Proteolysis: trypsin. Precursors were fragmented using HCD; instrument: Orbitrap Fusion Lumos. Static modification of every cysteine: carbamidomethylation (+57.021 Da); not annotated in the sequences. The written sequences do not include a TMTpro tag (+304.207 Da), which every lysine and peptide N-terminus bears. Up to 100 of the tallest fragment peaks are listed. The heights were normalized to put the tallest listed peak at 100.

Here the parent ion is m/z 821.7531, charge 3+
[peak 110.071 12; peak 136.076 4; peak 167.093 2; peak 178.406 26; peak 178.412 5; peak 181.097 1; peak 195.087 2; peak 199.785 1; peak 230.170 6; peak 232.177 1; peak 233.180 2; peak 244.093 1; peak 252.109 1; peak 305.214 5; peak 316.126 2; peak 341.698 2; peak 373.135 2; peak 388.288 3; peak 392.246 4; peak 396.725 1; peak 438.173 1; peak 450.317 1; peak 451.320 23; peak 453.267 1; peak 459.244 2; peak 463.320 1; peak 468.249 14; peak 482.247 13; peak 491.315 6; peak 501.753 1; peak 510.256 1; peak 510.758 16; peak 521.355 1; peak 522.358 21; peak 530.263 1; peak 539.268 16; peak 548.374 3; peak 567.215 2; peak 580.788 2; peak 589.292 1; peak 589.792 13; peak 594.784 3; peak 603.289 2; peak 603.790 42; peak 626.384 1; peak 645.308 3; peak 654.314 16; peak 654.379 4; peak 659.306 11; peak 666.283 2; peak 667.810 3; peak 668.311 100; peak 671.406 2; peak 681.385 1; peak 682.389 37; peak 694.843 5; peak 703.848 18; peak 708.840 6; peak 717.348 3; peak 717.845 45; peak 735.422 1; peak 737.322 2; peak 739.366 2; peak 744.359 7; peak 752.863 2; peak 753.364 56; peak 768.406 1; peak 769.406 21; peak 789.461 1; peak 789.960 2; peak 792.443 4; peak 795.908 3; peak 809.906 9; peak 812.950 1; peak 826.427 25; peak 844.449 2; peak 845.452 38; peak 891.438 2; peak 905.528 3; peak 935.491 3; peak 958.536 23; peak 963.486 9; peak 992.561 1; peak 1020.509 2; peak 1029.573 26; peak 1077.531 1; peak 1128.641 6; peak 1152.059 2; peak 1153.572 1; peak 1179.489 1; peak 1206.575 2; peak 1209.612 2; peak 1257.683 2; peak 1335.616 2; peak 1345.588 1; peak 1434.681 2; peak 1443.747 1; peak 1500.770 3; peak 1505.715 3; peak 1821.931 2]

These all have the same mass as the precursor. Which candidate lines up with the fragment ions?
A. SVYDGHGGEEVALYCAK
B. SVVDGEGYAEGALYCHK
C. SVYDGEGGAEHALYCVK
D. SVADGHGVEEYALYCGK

(A)
Count the b and y ions that match: 32 for A, 3 for B, 6 for C and 3 for D.

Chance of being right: 99%
Assignments:
668.311,b_10^2+
753.364,b_12^2+
717.845,b_11^2+
603.790,b_9^2+
845.452,y_4
682.389,y_3
1029.573,y_6
826.427,b_5
451.320,y_1
958.536,y_5
769.406,b_4
522.358,y_2
539.268,b_8^2+
510.758,b_7^2+
482.247,b_6^2+
110.071,H immonium
659.306,b_10-18^2+
963.486,b_6
809.906,b_13^2+
744.359,b_12-18^2+
708.840,b_11-18^2+
491.315,b_2
1128.641,y_7
305.214,whole tag
654.379,b_3
392.246,b_1
136.076,Y immonium
594.784,b_9-18^2+
935.491,a_6
1500.770,y_11
1505.715,b_12
1257.683,y_8
1335.616,b_10
195.087,int. GH
891.438,b_14^2+
1020.509,b_7
1434.681,b_11
373.135,int. GGEE
341.698,y_3^2+
1206.575,b_9
167.093,int. GH-28
530.263,b_8-18^2+
252.109,int. GHG
1443.747,y_10
463.320,a_2
1077.531,b_8
626.384,a_3
244.093,int. GGE
501.753,b_7-18^2+